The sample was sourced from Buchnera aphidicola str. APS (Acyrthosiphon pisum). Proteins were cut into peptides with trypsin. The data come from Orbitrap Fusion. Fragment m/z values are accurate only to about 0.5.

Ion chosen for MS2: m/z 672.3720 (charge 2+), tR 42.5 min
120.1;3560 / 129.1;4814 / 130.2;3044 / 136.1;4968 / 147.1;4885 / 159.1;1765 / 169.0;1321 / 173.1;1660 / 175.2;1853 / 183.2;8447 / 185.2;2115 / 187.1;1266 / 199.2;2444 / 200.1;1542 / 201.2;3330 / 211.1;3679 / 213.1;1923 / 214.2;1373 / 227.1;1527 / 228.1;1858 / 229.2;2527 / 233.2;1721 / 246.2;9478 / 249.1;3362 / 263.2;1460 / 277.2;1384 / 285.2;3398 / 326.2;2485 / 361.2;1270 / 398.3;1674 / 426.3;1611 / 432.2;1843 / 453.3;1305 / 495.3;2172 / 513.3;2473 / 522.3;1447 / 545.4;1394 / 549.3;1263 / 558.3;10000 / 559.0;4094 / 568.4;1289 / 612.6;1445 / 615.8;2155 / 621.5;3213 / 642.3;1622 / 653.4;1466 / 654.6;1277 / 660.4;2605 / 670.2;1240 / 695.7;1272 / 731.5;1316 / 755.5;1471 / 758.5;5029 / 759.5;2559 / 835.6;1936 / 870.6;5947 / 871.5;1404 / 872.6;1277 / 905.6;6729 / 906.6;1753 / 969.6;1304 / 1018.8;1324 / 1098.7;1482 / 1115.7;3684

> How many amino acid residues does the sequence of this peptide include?
Residue count: 11.

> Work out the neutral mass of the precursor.
Evaluating 2 × (m/z − 1.00728) gives 1342.729 Da.

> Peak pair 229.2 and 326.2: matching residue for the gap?
Difference 97.0, in line with proline (P) (residue mass 97.1).

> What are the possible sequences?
{"IDPIFHFIDVK": "99%"}

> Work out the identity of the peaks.
558.3: y9++
246.2: y2
905.6: y7
870.6: b7
758.5: y6
147.1: y1
129.1: y1-H2O
1115.7: y9
211.1: b2-H2O
120.1: imm F
201.2: a2
621.5: y5
759.5: y6 isotope
229.2: b2
326.2: b3
228.1: y2-H2O
906.6: y7 isotope
1098.7: b9 or y9-NH3
871.5: b7 isotope
1018.8: y8
453.3: y7++
568.4: b5-H2O
361.2: y3

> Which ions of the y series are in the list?
y1, y2, y3, y5, y6, y7, y8 and y9.